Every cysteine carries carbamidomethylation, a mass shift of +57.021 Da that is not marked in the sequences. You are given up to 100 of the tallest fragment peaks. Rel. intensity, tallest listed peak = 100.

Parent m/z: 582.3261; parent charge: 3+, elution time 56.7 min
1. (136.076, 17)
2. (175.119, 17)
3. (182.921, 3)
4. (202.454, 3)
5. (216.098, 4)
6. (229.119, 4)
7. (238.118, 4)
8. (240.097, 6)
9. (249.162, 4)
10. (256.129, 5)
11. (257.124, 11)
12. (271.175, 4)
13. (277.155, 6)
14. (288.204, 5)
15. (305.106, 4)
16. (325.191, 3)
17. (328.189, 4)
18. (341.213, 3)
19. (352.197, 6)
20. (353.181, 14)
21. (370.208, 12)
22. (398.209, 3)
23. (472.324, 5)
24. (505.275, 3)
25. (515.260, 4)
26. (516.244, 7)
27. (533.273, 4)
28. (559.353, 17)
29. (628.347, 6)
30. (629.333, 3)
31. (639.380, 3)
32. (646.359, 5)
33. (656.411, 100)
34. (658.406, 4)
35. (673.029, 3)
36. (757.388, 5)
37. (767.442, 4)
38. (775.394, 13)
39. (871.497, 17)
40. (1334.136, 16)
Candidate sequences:
- QQIYLEVSQPSALLR, probability 99%
Mods: none; Elemental formula: C78H129N21O24; Calculated mass: 1743.9519 Da; Mass error: +2.6 ppm; Share of listed intensity explained: 87%; Bond coverage: 11 of 14; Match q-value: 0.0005; Source protein: Alpha-aminoadipate reductase (SMACR_01210, A0A8S8ZNX2); Species: Sordaria macrospora
Fragment assignments:
136.076,Imm-Y
175.119,y1
216.098,int SQ
229.119,int EV
238.118,int PSA-18
240.097,b2-17
249.162,int IY-28
256.129,int PSA
257.124,b2
271.175,y2-17
277.155,int IY
288.204,y2
352.197,b3-18
353.181,b3-17
370.208,b3
472.324,y4
505.275,a4
515.260,b4-18
516.244,b4-17
533.273,b4
559.353,y5
628.347,b5-18
629.333,b5-17
639.380,y6-17
646.359,b5
656.411,y6
757.388,b6-18
767.442,y7-17
775.394,b6
871.497,y8

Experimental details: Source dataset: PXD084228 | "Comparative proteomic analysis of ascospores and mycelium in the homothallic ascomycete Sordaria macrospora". This one is from Sordaria macrospora. Sample conditions: genotype: wild type; medium: SWG medium. Enzymatic digestion was performed using trypsin. Precursors were fragmented using HCD; instrument: Q Exactive HF.